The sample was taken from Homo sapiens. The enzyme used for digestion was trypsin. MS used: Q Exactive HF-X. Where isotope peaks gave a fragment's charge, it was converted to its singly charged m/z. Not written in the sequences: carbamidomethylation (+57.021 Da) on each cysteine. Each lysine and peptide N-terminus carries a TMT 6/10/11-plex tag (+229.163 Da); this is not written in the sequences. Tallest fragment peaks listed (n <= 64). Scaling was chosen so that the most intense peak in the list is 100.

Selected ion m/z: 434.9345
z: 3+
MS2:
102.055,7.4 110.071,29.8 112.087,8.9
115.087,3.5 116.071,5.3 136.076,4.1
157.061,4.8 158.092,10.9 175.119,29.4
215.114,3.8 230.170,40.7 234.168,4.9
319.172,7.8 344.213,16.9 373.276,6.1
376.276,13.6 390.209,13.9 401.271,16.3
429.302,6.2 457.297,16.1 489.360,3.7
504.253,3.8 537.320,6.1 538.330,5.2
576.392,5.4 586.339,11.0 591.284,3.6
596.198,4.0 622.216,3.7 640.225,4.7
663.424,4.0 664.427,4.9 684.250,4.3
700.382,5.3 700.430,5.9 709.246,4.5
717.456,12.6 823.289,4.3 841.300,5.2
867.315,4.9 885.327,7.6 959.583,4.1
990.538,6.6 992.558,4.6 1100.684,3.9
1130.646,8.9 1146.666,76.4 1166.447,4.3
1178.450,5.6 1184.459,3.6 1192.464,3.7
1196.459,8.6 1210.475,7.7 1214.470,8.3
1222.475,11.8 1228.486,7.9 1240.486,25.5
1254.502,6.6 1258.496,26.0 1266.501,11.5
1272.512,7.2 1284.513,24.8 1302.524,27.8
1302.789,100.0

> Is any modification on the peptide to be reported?
Modifications to report: none.

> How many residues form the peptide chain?
7 residues.

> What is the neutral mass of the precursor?
M = (m/z − 1.00728) × 3 = 1301.782 Da.

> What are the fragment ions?
y1+ +R 175.119, y4+ +NAK 717.456, y6+ +LE 959.583, b1+ +N 344.213, b2+ +L 457.297, b3+ +E 586.339, b4+ +N 700.382, y1-NH3+ 158.092, y4-NH3+ 700.430, a2+ 429.302, p+ 1302.789, imm(E) 102.055, imm(R-NH3) 112.087, intact tag 230.170

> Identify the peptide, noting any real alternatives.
{"NLENAKR": "strong"}

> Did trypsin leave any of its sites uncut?
Count: 1. Location: after K6.

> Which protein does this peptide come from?
4'-phosphopantetheine phosphatase (PANK4, Q9NVE7), residues 30 to 36.

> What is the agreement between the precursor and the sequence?
The deviation from the calculated m/z of 434.9347 is -0.4 ppm.